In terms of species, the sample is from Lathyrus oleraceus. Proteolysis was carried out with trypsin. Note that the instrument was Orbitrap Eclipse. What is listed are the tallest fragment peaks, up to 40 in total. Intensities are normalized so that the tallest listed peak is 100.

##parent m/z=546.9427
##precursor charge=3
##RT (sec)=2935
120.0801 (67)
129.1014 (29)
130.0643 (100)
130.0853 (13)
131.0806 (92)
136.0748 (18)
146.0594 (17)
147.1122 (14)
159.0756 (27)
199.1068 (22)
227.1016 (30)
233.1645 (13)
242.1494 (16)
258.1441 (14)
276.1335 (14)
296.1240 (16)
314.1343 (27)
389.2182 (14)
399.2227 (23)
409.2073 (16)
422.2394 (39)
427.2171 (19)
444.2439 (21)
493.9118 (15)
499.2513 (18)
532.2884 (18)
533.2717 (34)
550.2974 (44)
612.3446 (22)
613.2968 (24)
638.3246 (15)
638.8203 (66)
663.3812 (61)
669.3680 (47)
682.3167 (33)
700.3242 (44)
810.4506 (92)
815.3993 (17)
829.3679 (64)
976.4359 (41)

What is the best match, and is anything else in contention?
1) KPGTDNSEFLQFQK, probability 0.99

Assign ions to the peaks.
120.0801 imm(F); 129.1014 y1-H2O+; 130.0853 y1-NH3+; 131.0806 int GT-CO; 147.1122 y1+; 159.0756 int GT; 242.1494 int LQ; 258.1441 y2-NH3+; 276.1335 int QF; 389.2182 int FLQ; 422.2394 y3+; 499.2513 b5+; 532.2884 y4-H2O+; 533.2717 y4-NH3+; 550.2974 y4+; 613.2968 b6+; 663.3812 y5+; 682.3167 b7-H2O+; 700.3242 b7+; 810.4506 y6+; 829.3679 b8+; 976.4359 b9+

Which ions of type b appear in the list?
b5, b6, b7, b8 and b9.

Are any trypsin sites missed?
It has none.

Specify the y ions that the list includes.
y1, y3, y4, y5 and y6.